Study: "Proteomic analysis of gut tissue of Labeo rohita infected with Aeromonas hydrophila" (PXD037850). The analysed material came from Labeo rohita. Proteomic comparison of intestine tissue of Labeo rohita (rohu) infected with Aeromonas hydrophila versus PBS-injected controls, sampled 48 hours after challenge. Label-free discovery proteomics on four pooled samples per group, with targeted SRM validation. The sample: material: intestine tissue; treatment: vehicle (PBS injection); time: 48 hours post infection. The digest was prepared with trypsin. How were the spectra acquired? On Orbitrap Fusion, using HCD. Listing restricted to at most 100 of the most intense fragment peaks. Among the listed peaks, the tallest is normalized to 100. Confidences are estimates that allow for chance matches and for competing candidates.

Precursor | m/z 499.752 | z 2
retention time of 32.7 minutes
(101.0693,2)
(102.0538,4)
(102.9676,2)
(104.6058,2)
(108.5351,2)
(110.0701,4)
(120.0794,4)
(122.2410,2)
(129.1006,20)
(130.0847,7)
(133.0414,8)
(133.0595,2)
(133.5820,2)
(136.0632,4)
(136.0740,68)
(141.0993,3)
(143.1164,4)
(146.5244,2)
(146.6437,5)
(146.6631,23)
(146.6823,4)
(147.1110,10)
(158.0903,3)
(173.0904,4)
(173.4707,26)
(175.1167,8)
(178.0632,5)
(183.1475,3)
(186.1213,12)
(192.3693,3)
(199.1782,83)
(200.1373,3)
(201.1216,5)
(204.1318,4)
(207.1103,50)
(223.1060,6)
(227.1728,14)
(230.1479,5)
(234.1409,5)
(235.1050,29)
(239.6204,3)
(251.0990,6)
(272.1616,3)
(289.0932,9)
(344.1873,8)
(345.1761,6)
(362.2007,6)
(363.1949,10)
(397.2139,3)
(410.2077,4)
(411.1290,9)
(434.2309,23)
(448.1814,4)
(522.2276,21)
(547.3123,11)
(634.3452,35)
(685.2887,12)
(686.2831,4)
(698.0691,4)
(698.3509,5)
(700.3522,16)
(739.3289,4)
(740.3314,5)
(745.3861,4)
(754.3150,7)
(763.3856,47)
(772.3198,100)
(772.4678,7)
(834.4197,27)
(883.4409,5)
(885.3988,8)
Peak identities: [(101.0693, "immonium Q"), (129.1006, "y1-H2O+"), (130.0847, "y1-NH3+"), (133.0414, "immonium C(cam)"), (136.0740, "immonium Y"), (147.1110, "y1+"), (199.1782, "a2+"), (201.1216, "int. IS"), (223.1060, "int. SY-CO"), (227.1728, "b2+"), (234.1409, "y2+"), (251.0990, "int. SY"), (289.0932, "int. C(+57.02)Q"), (344.1873, "y3-H2O+"), (345.1761, "y3-NH3+"), (362.2007, "y3+"), (411.1290, "int. SYC(+57.02)"), (522.2276, "y4+"), (685.2887, "y5+"), (754.3150, "y6-H2O+"), (772.3198, "y6+"), (885.3988, "y7+")]
Peptide: LISYC(+57.02)QSK (confidence 99%)
Mods: carbamidomethylation on C5 | Calculated mass: 997.4903 Da | Cleavages seen: 7 of 7 | Precursor neutral mass: 997.489 Da